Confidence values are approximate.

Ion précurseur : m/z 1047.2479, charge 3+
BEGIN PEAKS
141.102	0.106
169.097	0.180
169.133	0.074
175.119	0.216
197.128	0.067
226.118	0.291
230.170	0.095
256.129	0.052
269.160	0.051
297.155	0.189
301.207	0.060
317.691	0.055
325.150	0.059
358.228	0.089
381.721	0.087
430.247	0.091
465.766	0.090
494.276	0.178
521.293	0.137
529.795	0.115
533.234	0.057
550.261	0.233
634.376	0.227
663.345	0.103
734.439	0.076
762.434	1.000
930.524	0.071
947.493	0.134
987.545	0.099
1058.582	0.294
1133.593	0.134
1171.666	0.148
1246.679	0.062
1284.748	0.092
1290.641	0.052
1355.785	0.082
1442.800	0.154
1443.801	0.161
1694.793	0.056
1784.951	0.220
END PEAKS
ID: [TMT6plex]-QYLQPAGALLAPASSPVLSVGQVLPYDR, probability 99%
Mods: a TMT 6/10/11-plex tag on the N-terminus | Elemental formula: C141[13C]4H232N35[15N]O41 | Mass error: -2.0 ppm | Matched intensity: 84% | Protein: Cuticular protein 65Eb (Cpr65Eb, Q8MZ06) | Observed mass: 3138.722 Da | Residues whose order the peaks leave open: P5-A6, P12-S15, P16-V17, S19-V20, G21-V23, P25-D27
Fragment annotation:
  175.12 y1
  550.26 y4
  663.35 y5
  947.49 y8
  1133.59 y10
  1246.68 y11
  1442.80 y13
  1784.95 y17
  358.23 b1
  521.29 b2
  634.38 b3
  762.43 b4
  930.52 b6
  987.55 b7
  1058.58 b8
  1171.67 b9
  1284.75 b10
  1355.79 b11
  533.23 y4-NH3
  734.44 a4
  141.10 internal PA-CO
  169.10 internal PA
  169.13 internal PV-CO
  197.13 internal PV
  226.12 internal QP
  256.13 internal PAS
  297.16 internal QPA
  230.17 intact tag
  1443.80 y13 M+1

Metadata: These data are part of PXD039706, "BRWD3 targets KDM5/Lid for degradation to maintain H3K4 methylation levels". This sample is of Drosophila melanogaster origin. Enzyme: trypsin. The instrument was Orbitrap Fusion, and the fragmentation method was HCD.